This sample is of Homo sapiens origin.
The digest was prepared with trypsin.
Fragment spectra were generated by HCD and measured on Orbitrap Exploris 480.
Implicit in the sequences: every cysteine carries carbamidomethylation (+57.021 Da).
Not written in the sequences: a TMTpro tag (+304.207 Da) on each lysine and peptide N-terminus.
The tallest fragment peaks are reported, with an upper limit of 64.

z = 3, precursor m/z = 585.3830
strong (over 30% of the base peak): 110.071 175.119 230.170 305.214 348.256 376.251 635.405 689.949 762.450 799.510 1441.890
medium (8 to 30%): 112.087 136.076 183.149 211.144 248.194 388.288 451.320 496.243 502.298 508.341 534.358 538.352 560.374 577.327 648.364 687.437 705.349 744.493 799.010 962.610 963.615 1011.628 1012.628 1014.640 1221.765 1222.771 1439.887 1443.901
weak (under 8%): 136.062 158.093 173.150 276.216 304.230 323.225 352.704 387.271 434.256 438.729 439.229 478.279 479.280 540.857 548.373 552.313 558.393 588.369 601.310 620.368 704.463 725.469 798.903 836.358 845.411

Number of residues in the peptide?
Length: 8 residues.

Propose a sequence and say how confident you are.
APLTKPSK
ID confidence: almost certain, 98%

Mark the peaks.
451.320 is y1+ | 538.352 is y2+ | 635.405 is y3+ | 534.358 is y4++ | 689.949 is y7++ | 376.251 is b1+ | 687.437 is b4+ | 560.374 is b5++ | 348.256 is a1+ | 558.393 is a3+ | 744.493 is internal PLTK | 305.214 is intact tag

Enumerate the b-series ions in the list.
b1, b4 and b5.

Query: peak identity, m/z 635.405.
m/z 635.405 is y3+: the last 3 residues (PSK), charge 1+.

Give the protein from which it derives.
Cell cycle exit and neuronal differentiation protein 1 (CEND1, Q8N111), residues 34 to 41.